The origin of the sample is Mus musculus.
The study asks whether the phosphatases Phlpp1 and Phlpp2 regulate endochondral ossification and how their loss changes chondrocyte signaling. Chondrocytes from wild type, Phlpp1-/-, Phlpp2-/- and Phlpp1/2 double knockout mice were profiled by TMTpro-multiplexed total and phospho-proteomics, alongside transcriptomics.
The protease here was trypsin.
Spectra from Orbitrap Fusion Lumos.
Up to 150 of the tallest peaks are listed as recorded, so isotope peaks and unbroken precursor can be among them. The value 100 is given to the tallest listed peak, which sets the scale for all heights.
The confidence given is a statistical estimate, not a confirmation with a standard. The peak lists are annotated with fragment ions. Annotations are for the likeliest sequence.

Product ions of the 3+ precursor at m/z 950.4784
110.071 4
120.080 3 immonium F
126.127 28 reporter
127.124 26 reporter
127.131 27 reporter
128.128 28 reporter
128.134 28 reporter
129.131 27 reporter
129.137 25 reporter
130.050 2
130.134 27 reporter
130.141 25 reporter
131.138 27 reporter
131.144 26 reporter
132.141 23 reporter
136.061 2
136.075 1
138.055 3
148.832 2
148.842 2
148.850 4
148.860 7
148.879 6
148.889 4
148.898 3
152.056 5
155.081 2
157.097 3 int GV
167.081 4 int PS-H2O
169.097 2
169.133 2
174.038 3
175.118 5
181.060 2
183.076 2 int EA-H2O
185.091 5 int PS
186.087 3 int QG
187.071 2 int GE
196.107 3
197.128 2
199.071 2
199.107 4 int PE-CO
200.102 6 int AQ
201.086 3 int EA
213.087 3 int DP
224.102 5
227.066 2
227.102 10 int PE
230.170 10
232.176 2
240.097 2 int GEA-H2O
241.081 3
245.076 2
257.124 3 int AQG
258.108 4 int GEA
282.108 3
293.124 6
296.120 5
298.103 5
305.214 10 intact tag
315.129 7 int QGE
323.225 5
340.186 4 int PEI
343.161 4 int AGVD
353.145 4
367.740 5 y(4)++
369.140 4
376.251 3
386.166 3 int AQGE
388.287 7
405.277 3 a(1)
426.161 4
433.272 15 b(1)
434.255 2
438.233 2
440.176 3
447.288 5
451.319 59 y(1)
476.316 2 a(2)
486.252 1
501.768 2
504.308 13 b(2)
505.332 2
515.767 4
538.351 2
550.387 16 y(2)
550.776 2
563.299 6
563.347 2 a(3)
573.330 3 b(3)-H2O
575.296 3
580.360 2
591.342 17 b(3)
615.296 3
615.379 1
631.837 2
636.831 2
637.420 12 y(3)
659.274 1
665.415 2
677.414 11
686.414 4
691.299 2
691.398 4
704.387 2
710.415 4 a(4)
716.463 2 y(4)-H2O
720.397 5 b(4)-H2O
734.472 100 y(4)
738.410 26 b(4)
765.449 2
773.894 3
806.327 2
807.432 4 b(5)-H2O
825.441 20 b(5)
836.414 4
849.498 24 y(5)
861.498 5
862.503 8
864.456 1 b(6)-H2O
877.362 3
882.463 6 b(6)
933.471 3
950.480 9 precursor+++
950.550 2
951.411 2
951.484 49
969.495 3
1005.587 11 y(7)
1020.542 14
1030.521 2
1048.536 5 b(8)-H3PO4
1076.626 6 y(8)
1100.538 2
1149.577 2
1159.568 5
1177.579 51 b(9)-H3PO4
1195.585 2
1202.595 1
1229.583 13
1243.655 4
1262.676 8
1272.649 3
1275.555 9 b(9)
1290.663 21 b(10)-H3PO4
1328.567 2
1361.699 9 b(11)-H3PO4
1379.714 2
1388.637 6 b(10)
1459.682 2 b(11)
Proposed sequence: (tmtpro)-QASFSGS(ph)PEIAQGEAGVDPSVK(tmtpro)
Posterior probability: 99%
Calculated mass: 2848.4141 Da | Precursor mass error: -0.3 ppm | Matched intensity: 72% | From protein: Transcription factor HIVEP2 (Hivep2, Q3UHF7) | Measured neutral mass: 2848.413 Da | Order not shown by the fragments: S7-E9, Q12-E14, G16-V17